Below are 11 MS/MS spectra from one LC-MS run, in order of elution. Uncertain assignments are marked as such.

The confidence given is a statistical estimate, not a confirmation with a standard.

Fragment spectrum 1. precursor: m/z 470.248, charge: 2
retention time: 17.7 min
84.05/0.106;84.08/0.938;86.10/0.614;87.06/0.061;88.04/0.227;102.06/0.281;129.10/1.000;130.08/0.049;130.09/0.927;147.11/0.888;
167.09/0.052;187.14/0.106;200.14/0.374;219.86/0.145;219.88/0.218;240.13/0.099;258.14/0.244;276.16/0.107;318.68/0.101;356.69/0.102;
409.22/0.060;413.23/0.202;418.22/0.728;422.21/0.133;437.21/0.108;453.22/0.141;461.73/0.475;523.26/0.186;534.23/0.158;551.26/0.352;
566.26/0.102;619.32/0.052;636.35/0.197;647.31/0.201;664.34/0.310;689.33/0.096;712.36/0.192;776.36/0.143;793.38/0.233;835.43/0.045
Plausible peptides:
- NIH[+57.0215]EIEK, 0.75
Observed mass: 938.481 Da
What each peak is:
147.11	y1
276.16	y2
712.36	y5
356.69	y5^2
413.23	y6^2
422.21	b3
551.26	b4
664.34	b5
793.38	b6
129.10	y1-18
130.09	y1-17
258.14	y2-18
534.23	b4-17
647.31	b5-17
776.36	b6-17
87.06	a1
200.14	a2
523.26	a4
636.35	a5
461.73	p-17^2
437.21	internal-IH[+57.0215]E
566.26	internal-H[+57.0215]EIE
84.05	imm. E-18
84.08	imm. K-17
86.10	imm. L/I
102.06	imm. E

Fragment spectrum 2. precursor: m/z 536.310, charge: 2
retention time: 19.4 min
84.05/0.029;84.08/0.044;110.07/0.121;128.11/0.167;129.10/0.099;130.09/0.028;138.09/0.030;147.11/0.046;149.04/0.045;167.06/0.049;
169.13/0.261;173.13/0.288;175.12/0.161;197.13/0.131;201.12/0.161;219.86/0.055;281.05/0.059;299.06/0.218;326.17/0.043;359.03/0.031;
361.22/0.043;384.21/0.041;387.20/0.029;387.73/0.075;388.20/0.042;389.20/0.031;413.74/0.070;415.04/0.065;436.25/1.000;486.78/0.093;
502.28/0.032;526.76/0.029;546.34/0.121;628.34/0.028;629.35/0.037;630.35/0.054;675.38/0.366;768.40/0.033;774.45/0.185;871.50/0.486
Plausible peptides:
- VTPVEK[+57.0215]SVR, 0.75
Observed mass: 1070.605 Da
What each peak is:
175.12	y1
361.22	y3
546.34	y4
675.38	y5
774.45	y6
387.73	y6^2
871.50	y7
436.25	y7^2
486.78	y8^2
201.12	b2
173.13	a2
169.13	internal-PV-28
197.13	internal-PV
326.17	internal-PVE
84.05	imm. E-18

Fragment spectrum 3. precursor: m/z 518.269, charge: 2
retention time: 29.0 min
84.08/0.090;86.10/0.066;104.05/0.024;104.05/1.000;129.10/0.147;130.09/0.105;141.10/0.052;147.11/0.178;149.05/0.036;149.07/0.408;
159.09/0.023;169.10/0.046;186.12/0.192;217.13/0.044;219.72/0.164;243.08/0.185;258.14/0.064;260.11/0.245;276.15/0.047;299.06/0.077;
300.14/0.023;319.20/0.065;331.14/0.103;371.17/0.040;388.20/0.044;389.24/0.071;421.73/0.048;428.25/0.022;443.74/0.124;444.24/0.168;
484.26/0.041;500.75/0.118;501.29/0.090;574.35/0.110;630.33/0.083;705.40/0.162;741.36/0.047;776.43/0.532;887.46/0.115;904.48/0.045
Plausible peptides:
- MQAMK[+57.0215]LEK, 0.75
Observed mass: 1034.523 Da
What each peak is:
147.11	y1
276.15	y2
389.24	y3
574.35	y4
705.40	y5
776.43	y6
904.48	y7
260.11	b2
331.14	b3
129.10	y1-18
130.09	y1-17
258.14	y2-18
887.46	y7-17
443.74	y7-18^2
444.24	y7-17^2
243.08	b2-17
388.20	internal-AMK[+57.0215]
428.25	internal-K[+57.0215]LE
84.08	imm. K-17
86.10	imm. L/I
104.05	imm. M

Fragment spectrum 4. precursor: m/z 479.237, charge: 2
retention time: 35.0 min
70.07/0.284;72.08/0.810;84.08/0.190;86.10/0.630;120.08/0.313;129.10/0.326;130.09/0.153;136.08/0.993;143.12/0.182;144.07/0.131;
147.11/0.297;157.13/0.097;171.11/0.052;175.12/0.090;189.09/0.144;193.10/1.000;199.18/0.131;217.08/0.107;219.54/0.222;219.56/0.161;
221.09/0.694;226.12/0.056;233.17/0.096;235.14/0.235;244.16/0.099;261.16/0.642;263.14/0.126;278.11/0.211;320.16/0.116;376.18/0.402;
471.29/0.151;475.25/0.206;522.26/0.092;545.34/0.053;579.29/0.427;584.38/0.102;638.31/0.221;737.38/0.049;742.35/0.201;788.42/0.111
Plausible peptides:
- GYVYVN[+0.9840]NK, 0.95
PTMs: deamidation on N6; Matched intensity: 61%; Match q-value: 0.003; From protein: NADH dehydrogenase (ubiquinone) 23 kDa subunit (ND-23, Q9VF27); Observed mass: 956.459 Da; Stretches of unproven order: G1-Y2
What each peak is:
147.11	y1
261.16	y2
376.18	y3
475.25	y4
638.31	y5
737.38	y6
221.09	b2
320.16	b3
129.10	y1-18
130.09	y1-17
193.10	a2
235.14	internal-YV-28
263.14	internal-YV
72.08	imm. V
84.08	imm. K-17
136.08	imm. Y

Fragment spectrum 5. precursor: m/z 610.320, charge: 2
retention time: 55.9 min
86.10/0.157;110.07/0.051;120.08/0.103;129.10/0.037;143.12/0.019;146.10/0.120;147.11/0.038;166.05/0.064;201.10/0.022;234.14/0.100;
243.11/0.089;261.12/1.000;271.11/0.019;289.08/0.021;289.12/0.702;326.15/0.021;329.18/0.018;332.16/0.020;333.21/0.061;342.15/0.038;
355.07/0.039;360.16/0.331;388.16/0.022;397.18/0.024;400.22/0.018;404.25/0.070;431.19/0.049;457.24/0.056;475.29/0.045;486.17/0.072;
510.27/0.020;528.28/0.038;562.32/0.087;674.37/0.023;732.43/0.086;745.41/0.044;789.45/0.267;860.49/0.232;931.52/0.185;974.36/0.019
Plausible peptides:
- [+26.0157]-DFAAGGISAAVSK, 0.80
Observed mass: 1218.625 Da
What each peak is:
147.11	y1
234.14	y2
333.21	y3
404.25	y4
475.29	y5
562.32	y6
732.43	y8
789.45	y9
860.49	y10
931.52	y11
289.12	b2
360.16	b3
431.19	b4
129.10	y1-18
271.11	b2-18
342.15	b3-18
261.12	a2
332.16	a3
329.18	internal-GISA
86.10	imm. L/I
120.08	imm. F

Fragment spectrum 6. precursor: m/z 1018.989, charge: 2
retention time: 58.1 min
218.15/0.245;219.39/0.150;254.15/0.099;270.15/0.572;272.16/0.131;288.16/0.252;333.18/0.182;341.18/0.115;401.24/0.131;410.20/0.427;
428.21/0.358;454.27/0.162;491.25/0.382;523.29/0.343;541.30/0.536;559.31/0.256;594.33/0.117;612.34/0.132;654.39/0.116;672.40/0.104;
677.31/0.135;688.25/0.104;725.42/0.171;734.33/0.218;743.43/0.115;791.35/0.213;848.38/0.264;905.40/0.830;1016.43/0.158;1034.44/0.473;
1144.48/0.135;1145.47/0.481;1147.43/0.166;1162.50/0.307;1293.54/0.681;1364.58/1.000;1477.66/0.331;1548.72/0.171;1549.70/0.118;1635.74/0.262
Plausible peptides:
- SSILSAIAMQEGGGGGESADAK selected as M+1, 0.99
PTMs: none; Matched intensity: 78%; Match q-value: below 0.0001; From protein: Stretchin-Mlck, isoform R (Strn-Mlck, A1ZA73); Observed mass: 2035.963 Da (M+1 peak); Stretches of unproven order: S1-I3, S5-A6, G16-E17, S18-A19, A21-K22
What each peak is:
218.15	y2
333.18	y3
491.25	y5
677.31	y7
734.33	y8
791.35	y9
848.38	y10
905.40	y11
1034.44	y12
1162.50	y13
1293.54	y14
1364.58	y15
1477.66	y16
1635.74	y18
288.16	b3
401.24	b4
559.31	b6
672.40	b7
743.43	b8
1016.43	y12-18
1144.48	y13-18
1145.47	y13-17
270.15	b3-18
541.30	b6-18
725.42	b8-18
254.15	internal-LSA-18
272.16	internal-LSA

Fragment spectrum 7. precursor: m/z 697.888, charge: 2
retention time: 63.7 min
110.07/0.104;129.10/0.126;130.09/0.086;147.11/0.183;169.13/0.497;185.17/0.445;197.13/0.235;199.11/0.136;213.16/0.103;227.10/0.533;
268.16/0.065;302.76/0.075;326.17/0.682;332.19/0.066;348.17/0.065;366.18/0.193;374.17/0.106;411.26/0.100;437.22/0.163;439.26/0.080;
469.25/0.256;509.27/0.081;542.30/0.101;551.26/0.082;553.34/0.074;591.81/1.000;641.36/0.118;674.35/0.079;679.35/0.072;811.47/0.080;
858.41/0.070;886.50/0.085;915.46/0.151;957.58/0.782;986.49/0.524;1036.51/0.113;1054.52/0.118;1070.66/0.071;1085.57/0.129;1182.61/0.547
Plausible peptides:
- LVPVAGLVDSFQK with a sodium ion in place of a proton (+21.982 Da); the site is not settled, 0.90
From protein: ATP synthase subunit d, mitochondrial (ATPsynD, Q24251); Observed mass: 1393.761 Da
What each peak is:
147.11	y1
509.27	y4
915.46	y8
986.49	y9
1085.57	y10
1182.61	y11
591.81	y11^2
213.16	b2
886.50	b9
129.10	y1-18
130.09	y1-17
185.17	a2
268.16	internal-PVA

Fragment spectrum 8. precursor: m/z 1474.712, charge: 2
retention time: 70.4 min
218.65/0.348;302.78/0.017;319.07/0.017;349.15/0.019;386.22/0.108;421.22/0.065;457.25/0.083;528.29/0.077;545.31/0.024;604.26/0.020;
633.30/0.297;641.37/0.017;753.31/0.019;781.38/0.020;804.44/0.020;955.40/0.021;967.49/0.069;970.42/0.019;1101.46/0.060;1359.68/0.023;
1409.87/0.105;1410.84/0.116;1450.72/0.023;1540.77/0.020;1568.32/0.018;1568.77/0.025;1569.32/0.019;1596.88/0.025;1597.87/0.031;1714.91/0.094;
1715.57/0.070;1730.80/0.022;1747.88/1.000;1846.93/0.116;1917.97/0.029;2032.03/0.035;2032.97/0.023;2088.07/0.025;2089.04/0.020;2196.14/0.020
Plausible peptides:
- MSLEEYYNAVPAEQQNIYYLAAPNR selected as M+1, 0.99
PTMs: none; Matched intensity: 53%; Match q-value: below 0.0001; From protein: Heat shock protein 75 kDa, mitochondrial (Trap1, A1Z6L9); Observed mass: 2947.409 Da (M+1 peak); Stretches of unproven order: M1-Y6, P11-E13, Q14-I17, P23-R25
What each peak is:
386.22	y3
457.25	y4
528.29	y5
641.37	y6
804.44	y7
967.49	y8
1450.72	y12
1747.88	y15
1846.93	y16
1917.97	y17
2032.03	y18
753.31	b6
1101.46	b9
781.38	y13-18^2

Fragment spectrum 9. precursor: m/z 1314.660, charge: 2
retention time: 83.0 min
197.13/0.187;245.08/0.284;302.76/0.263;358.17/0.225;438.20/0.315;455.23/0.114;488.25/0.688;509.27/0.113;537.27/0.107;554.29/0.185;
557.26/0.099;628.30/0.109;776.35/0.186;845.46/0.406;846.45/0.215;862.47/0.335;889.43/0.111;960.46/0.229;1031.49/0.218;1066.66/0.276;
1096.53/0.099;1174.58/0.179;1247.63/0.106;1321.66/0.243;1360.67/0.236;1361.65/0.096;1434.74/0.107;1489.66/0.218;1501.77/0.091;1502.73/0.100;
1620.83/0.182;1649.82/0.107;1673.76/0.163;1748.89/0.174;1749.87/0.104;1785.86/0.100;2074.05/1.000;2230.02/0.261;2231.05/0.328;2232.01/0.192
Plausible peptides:
- VSGNPVPEVQWLFNNTPLFPSER selected as M+1, 0.85
PTMs: none; Matched intensity: 47%; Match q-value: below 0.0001; From protein: Titin (sls, Q9I7U4); Observed mass: 2627.305 Da (M+1 peak); Stretches of unproven order: V1-N4, P7-V9, N14-T16, P17-F19, P20-R23
What each peak is:
488.25	y4
845.46	y7
1174.58	y10
1321.66	y11
1434.74	y12
1620.83	y13
1748.89	y14
2074.05	y17
358.17	b4
455.23	b5
554.29	b6
438.20	b5-17
537.27	b6-17
197.13	internal-PV

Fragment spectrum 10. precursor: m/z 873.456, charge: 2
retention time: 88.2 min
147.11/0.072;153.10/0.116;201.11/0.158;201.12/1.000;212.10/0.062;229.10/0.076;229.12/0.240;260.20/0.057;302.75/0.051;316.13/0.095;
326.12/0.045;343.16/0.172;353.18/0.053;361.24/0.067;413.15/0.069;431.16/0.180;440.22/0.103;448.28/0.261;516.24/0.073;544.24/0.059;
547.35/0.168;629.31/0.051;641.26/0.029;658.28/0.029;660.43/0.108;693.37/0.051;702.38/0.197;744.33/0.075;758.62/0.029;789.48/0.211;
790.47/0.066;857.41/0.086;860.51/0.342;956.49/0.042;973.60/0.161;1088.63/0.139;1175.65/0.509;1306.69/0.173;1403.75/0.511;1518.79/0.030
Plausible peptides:
- DINPMSDLAEIVSTIK, 0.99
PTMs: none; Matched intensity: 87%; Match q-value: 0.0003; From protein: Malic enzyme (Men-b, E1JIZ4); Observed mass: 1744.897 Da; Stretches of unproven order: D1-I2
What each peak is:
147.11	y1
260.20	y2
361.24	y3
448.28	y4
547.35	y5
660.43	y6
789.48	y7
860.51	y8
973.60	y9
1088.63	y10
1175.65	y11
1306.69	y12
1403.75	y13
702.38	y13^2
229.12	b2
343.16	b3
440.22	b4
658.28	b6
693.37	y13-18^2
641.26	b6-17
201.12	a2
201.11	internal-PM-28
212.10	internal-NP
229.10	internal-PM
316.13	internal-PMS
431.16	internal-PMSD
544.24	internal-PMSDL

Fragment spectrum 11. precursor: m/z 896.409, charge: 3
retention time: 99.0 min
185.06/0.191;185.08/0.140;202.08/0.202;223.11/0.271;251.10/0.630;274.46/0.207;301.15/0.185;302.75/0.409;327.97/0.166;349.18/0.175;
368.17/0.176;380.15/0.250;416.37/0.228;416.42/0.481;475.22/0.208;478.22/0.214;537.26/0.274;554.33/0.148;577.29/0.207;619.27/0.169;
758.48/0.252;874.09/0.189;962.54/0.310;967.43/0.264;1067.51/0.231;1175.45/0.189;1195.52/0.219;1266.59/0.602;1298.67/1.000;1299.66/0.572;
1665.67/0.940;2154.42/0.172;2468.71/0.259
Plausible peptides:
- MESC[+57.0215]MPNLETILAEVDQFVESDK selected as M+2, 0.60
Observed mass: 2686.205 Da (M+2 peak)
What each peak is:
349.18	y3
478.22	y4
577.29	y5
967.43	y8
1266.59	y11
475.22	y8-18^2
1175.45	b10-18

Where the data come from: The sample under study is from Drosophila melanogaster. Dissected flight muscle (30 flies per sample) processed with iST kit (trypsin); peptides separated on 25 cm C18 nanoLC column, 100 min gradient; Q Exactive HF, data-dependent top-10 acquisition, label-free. Sample conditions: material: flight muscle. Protein cleavage by trypsin. The mass spectrometer used was Q Exactive HF, with HCD as the fragmentation method.